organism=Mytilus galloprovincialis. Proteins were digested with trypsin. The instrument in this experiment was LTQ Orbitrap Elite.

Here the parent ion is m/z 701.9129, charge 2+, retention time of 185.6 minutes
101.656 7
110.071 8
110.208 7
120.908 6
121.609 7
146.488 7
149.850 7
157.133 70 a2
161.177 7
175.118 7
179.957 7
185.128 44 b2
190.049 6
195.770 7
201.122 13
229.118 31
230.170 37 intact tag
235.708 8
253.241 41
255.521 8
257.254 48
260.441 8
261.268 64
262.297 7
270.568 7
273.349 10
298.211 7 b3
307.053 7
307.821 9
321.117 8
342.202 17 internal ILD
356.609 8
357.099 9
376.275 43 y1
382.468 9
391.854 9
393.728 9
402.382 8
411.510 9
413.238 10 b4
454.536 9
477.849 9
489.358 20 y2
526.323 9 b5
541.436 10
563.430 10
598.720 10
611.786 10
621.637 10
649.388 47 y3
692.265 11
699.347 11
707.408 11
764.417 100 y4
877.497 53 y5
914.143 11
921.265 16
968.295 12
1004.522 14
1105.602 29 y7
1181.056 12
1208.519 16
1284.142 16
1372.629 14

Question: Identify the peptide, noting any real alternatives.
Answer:
1. AILDLIDC[Carbamidomethyl]IK[TMT6plex] (prob. 99%)